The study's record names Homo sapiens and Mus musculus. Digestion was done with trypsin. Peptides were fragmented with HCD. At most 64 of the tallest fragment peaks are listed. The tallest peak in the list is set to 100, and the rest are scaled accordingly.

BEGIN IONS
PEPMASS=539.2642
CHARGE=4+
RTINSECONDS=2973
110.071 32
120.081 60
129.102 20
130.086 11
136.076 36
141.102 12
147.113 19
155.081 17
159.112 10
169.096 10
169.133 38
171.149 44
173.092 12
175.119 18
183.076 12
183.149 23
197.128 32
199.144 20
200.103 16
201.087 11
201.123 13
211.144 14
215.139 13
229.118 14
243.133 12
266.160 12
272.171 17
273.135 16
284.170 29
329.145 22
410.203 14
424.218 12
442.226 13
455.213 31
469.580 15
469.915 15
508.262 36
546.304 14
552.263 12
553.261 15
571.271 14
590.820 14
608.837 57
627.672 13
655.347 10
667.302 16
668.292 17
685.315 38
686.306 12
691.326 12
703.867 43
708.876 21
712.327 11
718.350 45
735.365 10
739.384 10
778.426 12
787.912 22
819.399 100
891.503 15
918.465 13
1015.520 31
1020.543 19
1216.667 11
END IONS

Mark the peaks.
147.113 → y1 +K
284.170 → y2 +H
546.304 → y4 +YV
718.350 → y6 +GD
819.399 → y7 +T
410.203 → y7^2
918.465 → y8 +V
1015.520 → y9 +P
508.262 → y9^2
735.365 → y13^2
200.103 → b2 +QA
329.145 → b3 +E
442.226 → b4 +I
571.271 → b5 +E
685.315 → b6 +N
129.102 → y1-H2O
130.086 → y1-NH3
266.160 → y2-H2O
183.076 → b2-NH3
424.218 → b4-H2O
553.261 → b5-H2O
667.302 → b6-H2O
668.292 → b6-NH3
169.133 → internal PV-CO
173.092 → internal AE-CO
183.149 → internal PL-CO
197.128 → internal PV
201.087 → internal AE
201.123 → internal VT
211.144 → internal PL
215.139 → internal EI-CO
243.133 → internal EI
455.213 → internal PLED
552.263 → internal PLEDP
110.071 → imm. H
136.076 → imm. Y

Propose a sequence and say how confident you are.
QAEIENPLEDPVTGDYVHK, 99%

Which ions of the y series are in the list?
y1, y2, y4, y6, y7, y8, y9 and y13.

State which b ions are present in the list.
b2, b3, b4, b5 and b6.

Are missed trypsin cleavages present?
No.